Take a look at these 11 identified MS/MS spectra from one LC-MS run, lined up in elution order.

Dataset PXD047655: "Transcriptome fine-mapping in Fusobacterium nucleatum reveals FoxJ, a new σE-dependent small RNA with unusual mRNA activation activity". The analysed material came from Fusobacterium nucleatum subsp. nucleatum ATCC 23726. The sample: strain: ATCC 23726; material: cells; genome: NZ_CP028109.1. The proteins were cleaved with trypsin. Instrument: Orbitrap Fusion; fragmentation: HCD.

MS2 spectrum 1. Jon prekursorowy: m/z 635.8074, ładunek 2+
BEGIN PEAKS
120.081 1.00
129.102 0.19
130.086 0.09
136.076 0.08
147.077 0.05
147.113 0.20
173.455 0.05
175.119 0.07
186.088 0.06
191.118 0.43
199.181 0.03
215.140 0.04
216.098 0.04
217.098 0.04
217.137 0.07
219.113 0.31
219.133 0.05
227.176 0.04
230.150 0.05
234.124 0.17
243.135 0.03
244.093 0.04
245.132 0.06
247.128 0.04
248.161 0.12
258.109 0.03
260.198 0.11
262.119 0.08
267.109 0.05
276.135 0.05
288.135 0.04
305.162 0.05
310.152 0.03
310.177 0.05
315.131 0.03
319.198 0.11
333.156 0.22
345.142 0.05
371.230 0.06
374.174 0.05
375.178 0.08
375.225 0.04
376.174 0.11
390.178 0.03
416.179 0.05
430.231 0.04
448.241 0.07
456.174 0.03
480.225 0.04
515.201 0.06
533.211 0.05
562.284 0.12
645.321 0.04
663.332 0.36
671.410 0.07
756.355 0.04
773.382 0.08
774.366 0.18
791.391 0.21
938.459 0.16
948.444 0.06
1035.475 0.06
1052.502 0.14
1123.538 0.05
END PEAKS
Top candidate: FANFQTNEATK (0.99)
Monoisotopic mass: 1269.5990 Da; Explained intensity: 75%; Residues whose order the peaks leave open: none
Annotation:
120.08  imm(F)
129.10  y1-18
130.09  y1-17
147.11  y1
186.09  int. AN
191.12  a2
216.10  int. TN
219.11  b2
230.15  y2-18
234.12  int. NF-28
244.09  int. NE
248.16  y2
262.12  int. NF
276.14  int. FQ
305.16  a3
315.13  int. NEA
319.20  y3
333.16  b3
345.14  int. TNE
390.18  int. NFQ
416.18  int. TNEA
430.23  y4-18
448.24  y4
480.23  b4
562.28  y5
645.32  y6-18
663.33  y6
773.38  y7-18
774.37  y7-17
791.39  y7
938.46  y8
1035.48  y9-17
1052.50  y9
1123.54  y10

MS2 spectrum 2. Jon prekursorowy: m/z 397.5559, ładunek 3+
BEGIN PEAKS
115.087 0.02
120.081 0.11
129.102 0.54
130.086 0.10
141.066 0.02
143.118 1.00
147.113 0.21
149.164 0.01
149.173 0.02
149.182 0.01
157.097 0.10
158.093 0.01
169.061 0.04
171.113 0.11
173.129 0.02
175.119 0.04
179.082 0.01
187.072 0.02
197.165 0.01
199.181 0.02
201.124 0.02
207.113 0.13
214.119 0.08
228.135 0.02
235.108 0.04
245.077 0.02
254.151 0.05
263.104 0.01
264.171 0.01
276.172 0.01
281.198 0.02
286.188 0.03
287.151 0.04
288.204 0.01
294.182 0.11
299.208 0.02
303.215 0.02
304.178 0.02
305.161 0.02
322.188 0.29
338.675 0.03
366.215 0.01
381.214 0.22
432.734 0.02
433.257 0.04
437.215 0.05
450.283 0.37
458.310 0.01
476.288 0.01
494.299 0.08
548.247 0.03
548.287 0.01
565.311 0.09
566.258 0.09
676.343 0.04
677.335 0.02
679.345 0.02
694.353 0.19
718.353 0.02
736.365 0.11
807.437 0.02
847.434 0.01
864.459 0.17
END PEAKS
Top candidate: GIGVGIEDFRK (0.99)
Monoisotopic mass: 1189.6455 Da; Explained intensity: 68%; Residues whose order the peaks leave open: G1-I2
Annotation:
120.08  imm(F)
129.10  y1-18
130.09  y1-17
143.12  a2
147.11  y1
157.10  int. GV
171.11  b2
214.12  int. GVG
228.14  b3
235.11  int. DF-28
245.08  int. ED
263.10  int. DF
286.19  y2-17
303.22  y2
304.18  int. FR
338.68  y5-18(2+)
366.22  b5-18
432.73  y7(2+)
433.26  y3-17
450.28  y3
548.25  int. EDFR
548.29  y4-17
565.31  y4
676.34  y5-18
694.35  y5
807.44  y6
847.43  y7-17
864.46  y7

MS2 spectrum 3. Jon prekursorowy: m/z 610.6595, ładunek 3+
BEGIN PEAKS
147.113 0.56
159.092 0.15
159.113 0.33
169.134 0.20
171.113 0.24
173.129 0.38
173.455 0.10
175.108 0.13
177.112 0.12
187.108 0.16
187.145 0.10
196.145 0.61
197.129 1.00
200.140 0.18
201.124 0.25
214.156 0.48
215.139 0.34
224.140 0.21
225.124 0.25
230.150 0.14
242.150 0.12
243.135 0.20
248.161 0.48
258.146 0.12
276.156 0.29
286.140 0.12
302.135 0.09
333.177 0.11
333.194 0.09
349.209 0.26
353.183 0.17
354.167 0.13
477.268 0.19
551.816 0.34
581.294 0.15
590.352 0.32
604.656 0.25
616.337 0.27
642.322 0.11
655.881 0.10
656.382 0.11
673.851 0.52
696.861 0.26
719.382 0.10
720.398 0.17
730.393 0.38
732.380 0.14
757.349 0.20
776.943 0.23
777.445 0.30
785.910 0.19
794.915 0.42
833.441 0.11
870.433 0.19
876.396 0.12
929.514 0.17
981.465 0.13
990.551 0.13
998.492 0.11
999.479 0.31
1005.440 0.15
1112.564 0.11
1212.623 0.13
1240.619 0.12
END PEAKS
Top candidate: QIELDELRAGDIGATTK (0.99)
Monoisotopic mass: 1828.9531 Da; Explained intensity: 52%; Residues whose order the peaks leave open: Q1-I2, L7-R8, A9-D11, G13-A14
Annotation:
147.11  y1
171.11  int. IG
175.11  y3(2+)
214.16  a2
215.14  int. IE-28
224.14  b2-18
225.12  b2-17
230.15  y2-18
242.15  b2
243.14  int. IE
248.16  y2
286.14  int. GDI
349.21  y3
353.18  b3-18
354.17  b3-17
477.27  y5
551.82  y11(2+)
581.29  b5-18
590.35  y6
604.66  precursor-18(3+)
616.34  y12(2+)
673.85  y13(2+)
696.86  b13-18(2+)
730.39  y14(2+)
732.38  b14-18(2+)
785.91  y15-18(2+)
794.92  y15(2+)
833.44  y9
1212.62  a11
1240.62  b11

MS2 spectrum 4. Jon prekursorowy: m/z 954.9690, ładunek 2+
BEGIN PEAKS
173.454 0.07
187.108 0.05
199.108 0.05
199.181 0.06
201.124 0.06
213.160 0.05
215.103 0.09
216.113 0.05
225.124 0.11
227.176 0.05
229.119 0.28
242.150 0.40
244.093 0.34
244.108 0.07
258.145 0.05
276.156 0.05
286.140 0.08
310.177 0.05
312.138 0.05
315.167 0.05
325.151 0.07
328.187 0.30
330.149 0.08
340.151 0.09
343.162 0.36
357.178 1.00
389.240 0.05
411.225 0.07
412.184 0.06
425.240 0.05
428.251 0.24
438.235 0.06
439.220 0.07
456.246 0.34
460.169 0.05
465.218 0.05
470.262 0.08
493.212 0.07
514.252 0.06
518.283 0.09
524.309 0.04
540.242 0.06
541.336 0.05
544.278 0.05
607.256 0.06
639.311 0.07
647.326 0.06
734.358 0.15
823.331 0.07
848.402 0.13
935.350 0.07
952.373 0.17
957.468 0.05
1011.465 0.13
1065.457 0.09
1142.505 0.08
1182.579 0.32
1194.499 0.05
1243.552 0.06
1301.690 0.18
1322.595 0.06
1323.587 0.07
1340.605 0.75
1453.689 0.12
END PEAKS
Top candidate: IQDVLPTMYNSEEIEK (0.99)
Monoisotopic mass: 1907.9186 Da; Explained intensity: 66%; Residues whose order the peaks leave open: I1-Q2, E15-K16
Annotation:
187.11  int. DV-28
199.11  int. PT
213.16  int. VL
215.10  int. DV
225.12  b2-17
242.15  b2
244.09  int. QD
258.15  y2-18
276.16  y2
312.14  int. PTM-18
330.15  int. PTM
340.15  b3-17
343.16  int. QDV
357.18  b3
389.24  y3
425.24  int. DVLP
428.25  a4
438.24  b4-18
439.22  b4-17
456.25  b4
460.17  int. NSEE
493.21  int. PTMY
518.28  y4
607.26  int. PTMYN
647.33  y5
734.36  y6
848.40  y7
1011.47  y8
1142.51  y9
1243.55  y10
1322.60  y11-18
1323.59  y11-17
1340.61  y11
1453.69  y12
Another precursor seems to contribute: VEVVEGIPQGEQVSFYK (2+), giving b2 229.12, y2 310.18, b3 328.19, y4 544.28, y8 957.47, y10 1182.58

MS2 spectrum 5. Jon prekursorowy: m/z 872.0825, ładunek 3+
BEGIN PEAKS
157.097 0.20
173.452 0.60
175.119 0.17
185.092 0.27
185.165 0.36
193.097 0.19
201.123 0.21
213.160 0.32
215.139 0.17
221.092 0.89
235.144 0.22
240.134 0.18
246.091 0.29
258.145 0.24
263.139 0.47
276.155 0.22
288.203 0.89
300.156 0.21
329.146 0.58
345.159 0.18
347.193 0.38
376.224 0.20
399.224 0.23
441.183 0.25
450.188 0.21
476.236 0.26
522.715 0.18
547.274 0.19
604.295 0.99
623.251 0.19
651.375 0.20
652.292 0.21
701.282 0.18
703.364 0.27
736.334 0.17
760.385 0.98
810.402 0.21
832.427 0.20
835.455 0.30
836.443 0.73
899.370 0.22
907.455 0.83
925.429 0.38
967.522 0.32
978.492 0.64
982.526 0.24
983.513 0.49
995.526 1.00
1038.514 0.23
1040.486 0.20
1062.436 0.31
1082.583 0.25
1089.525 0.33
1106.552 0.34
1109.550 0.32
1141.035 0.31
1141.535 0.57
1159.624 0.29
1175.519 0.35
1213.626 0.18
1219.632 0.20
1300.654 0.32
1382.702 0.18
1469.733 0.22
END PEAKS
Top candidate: YGIPSNGTMSHSYIQAFGVGAEAEK (0.99)
Monoisotopic mass: 2613.2170 Da; Explained intensity: 41%; Residues whose order the peaks leave open: Y1-G2, P4-H11, E24-K25
Annotation:
193.10  a2
221.09  b2
258.15  y2-18
276.16  y2
329.15  int. GAEA
347.19  y3
476.24  y4
547.27  y5
604.30  y6
703.36  y7
760.39  y8
907.46  y9
978.49  y10
1040.49  y20-17(2+)
1089.53  y11-17
1106.55  y11
1141.04  y22(2+)
1141.54  y22(2+) 13C
1219.63  y12
1382.70  y13
1469.73  y14

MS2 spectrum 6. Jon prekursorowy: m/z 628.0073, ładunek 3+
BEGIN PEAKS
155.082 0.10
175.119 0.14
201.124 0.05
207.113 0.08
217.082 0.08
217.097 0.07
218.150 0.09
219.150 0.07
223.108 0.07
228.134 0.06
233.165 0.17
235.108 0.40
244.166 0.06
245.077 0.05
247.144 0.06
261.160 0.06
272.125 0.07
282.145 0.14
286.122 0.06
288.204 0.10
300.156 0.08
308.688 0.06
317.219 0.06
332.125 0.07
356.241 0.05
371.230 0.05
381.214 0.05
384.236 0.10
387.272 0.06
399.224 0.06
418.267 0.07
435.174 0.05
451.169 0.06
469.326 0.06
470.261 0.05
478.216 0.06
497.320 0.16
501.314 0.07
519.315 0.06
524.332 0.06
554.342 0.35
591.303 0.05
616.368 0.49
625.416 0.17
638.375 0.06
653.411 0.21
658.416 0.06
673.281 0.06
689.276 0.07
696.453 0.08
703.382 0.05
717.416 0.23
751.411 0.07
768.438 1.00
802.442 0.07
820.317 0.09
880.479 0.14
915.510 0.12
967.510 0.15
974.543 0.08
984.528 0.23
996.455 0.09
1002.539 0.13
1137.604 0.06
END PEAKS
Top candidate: RNILGVDFSYTPTTVAK (0.99)
Monoisotopic mass: 1880.9996 Da; Explained intensity: 69%; Residues whose order the peaks leave open: R1-I3, A16-K17
Annotation:
201.12  y2-17
207.11  int. FS-28
217.10  int. FS-18
218.15  y2
228.13  int. NI
235.11  int. FS
272.13  int. GVD
282.15  int. TPT-18
300.16  int. TPT
308.69  y6(2+)
317.22  y3
356.24  a3
384.24  b3
399.22  int. PTTV
418.27  y4
469.33  a4
470.26  int. PTTVA
497.32  b4
519.32  y5
554.34  b5
616.37  y6
625.42  a6
653.41  b6
717.42  y7
751.41  b7-17
768.44  b7
880.48  y8
915.51  b8
967.51  y9
974.54  a9
984.53  b9-18
1002.54  b9

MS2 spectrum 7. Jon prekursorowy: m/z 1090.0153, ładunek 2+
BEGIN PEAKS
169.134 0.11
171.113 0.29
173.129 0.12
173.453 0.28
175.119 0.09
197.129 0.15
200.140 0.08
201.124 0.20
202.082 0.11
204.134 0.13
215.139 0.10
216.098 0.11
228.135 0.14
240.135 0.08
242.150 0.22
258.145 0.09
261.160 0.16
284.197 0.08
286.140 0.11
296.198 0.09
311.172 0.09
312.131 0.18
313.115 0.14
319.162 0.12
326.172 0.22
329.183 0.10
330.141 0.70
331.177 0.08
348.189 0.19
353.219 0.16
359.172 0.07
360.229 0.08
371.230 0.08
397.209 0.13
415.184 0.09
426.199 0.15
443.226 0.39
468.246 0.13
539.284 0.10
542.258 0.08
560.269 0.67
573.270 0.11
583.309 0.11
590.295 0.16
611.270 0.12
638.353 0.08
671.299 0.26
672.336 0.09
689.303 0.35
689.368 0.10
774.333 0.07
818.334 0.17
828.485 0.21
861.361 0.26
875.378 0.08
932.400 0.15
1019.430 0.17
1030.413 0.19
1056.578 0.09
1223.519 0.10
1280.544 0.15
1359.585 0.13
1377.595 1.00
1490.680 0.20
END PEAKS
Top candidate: NSQIFVLPGGFSAGDEPDGSGK (0.99)
Monoisotopic mass: 2178.0229 Da; Explained intensity: 59%; Residues whose order the peaks leave open: N1-S2, G10-F11, G14-E16, P17-D18, G19-S20, G21-K22
Annotation:
202.08  b2
204.13  y2
216.10  int. SQ
242.15  int. QI
261.16  int. IF
311.17  int. SQI-18
312.13  b3-18
313.12  b3-17
329.18  int. SQI
330.14  b3
348.19  y4
359.17  int. PGGF
360.23  int. IFV
426.20  b4-17
443.23  b4
542.26  y6-18
560.27  y6
573.27  b5-17
590.30  b5
671.30  y7-18
672.34  b6-17
689.37  b6
861.36  y9
932.40  y10
1019.43  y11
1223.52  y13
1280.54  y14
1359.59  y15-18
1377.60  y15
1490.68  y16

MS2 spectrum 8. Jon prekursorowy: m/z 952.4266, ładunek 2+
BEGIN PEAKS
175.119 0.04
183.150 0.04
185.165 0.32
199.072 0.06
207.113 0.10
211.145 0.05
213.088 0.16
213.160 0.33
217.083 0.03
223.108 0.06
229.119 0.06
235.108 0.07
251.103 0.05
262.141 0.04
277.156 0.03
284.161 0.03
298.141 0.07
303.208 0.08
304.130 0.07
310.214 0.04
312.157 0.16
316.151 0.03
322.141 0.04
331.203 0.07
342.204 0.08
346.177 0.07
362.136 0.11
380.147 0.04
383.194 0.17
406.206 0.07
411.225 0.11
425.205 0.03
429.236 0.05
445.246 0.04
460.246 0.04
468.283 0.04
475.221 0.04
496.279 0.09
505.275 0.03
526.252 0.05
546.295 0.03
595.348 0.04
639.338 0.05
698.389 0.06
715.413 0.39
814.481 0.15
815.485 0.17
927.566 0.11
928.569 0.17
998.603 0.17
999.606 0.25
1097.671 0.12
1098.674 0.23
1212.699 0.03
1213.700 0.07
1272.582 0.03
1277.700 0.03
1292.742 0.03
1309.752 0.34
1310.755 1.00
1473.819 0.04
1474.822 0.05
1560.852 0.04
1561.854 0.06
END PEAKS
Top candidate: SFSYFSMDNSVLTYDK (0.90)
Monoisotopic mass: 1902.8346 Da; Explained intensity: 7%; Residues whose order the peaks leave open: S1-F2, Y4-F5, S6-V11, D15-K16
Annotation:
207.11  a2
235.11  b2
262.14  y2
304.13  b3-18
322.14  b3
425.21  y3
526.25  y4
639.34  y5
1272.58  y11
Another precursor seems to contribute: LVESYPDVAIVPIVSSGR (2+), giving y1 175.12, b2 213.16, b3 342.20, y4 406.21, b4 429.24, y5 505.28, y7 715.41, y8 814.48, y9 927.57, y10 998.60, y11 1097.67, y12 1212.70, y13 1309.75

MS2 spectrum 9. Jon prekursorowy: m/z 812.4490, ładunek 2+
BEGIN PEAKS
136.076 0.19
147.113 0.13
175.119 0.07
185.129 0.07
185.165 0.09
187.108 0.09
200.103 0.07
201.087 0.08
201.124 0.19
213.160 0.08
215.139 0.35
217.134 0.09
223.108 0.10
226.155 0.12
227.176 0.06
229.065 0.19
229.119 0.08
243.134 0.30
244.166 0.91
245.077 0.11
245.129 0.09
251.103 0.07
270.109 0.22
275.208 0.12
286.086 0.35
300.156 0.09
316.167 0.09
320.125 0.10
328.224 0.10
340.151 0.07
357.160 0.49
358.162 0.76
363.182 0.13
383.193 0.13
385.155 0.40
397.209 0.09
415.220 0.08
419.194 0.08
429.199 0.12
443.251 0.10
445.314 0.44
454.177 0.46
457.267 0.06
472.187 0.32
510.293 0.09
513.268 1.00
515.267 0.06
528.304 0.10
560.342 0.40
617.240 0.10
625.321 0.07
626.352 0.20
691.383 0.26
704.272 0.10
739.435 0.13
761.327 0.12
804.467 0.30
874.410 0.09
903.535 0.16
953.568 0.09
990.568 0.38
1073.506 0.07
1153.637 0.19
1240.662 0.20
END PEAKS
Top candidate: LEDIAETILLPGDPK (0.99)
Monoisotopic mass: 1622.8767 Da; Explained intensity: 41%; Residues whose order the peaks leave open: L1-E2, I4-E6, T7-I8, P11-D13
Annotation:
147.11  y1
215.14  a2
226.16  y2-18
243.13  b2
244.17  y2
270.11  int. PGD
300.16  int. DIA
328.22  int. TIL
340.15  b3-18
358.16  b3
383.19  int. LPGD
415.22  int. IAET
429.20  int. EDIA
457.27  int. ETIL
513.27  y5
626.35  y6
691.38  y13(2+)
739.44  y7
953.57  y9

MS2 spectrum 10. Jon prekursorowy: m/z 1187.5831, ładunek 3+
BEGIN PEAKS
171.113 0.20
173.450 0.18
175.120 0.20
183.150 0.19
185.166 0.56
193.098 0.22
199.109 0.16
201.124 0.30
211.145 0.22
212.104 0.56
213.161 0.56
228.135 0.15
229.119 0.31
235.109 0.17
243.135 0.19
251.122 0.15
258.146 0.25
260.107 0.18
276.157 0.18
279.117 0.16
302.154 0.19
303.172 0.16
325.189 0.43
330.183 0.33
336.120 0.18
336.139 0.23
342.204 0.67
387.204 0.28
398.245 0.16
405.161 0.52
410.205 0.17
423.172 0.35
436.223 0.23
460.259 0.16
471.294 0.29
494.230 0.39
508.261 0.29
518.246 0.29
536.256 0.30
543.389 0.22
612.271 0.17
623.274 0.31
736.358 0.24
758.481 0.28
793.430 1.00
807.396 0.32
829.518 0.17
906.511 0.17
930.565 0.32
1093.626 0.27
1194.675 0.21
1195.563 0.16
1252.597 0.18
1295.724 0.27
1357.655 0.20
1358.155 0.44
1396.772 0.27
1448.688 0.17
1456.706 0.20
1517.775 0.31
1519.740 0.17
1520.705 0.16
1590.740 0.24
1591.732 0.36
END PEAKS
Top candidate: ISFMGLPTPNIFAGGENFHGKYEFVALESMEK (0.90)
Monoisotopic mass: 3559.7156 Da; Explained intensity: 24%; Residues whose order the peaks leave open: I1-S2, F3-G5, P7-T8, P9-I11, F12-V25, S29-M30, E31-K32
Annotation:
201.12  b2
258.15  y2-18
276.16  y2
330.18  b3-18
494.23  y4
508.26  a5
518.25  b5-18
536.26  b5
623.27  y5
736.36  y6
807.40  y7
1195.56  y21(2+)
1357.66  y24(2+)
1358.16  y24(2+) 13C
1456.71  y26(2+)
Another precursor seems to contribute: LVEMQSEGGAAGTVHGSLEAGALTTTYTASQGLLLK (3+), giving b2 213.16, b3 342.20, y5 543.39, y7 758.48, y8 829.52, y9 930.57, y10 1093.63, y11 1194.68, y12 1295.72, y13 1396.77

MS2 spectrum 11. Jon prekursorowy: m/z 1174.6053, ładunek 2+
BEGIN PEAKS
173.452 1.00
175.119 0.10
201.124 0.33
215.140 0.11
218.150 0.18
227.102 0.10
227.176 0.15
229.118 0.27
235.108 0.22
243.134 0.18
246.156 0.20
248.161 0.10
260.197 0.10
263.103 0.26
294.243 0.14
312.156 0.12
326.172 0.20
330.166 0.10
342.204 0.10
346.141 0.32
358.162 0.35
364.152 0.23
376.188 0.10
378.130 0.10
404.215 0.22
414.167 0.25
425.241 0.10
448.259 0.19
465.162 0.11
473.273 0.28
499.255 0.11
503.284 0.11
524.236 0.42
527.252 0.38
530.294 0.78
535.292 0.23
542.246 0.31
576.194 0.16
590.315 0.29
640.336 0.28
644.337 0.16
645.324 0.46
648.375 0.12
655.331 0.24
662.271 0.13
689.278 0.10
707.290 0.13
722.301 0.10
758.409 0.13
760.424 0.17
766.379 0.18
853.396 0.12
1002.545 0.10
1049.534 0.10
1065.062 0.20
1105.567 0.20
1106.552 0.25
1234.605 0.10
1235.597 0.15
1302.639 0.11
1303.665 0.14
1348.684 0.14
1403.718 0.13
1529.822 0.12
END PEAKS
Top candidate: ESDFDLILLDNALEGISVGEAK (0.85)
Monoisotopic mass: 2347.1795 Da; Explained intensity: 14%; Residues whose order the peaks leave open: E1-L6, I7-A12, L13-E14, G15-I16, G19-E20, A21-K22
Annotation:
201.12  y2-17
218.15  y2
330.17  y3-17
404.22  y4
503.28  y5
576.19  b5-18
590.32  y6
689.28  b6-18
707.29  b6
760.42  y8
1002.55  y10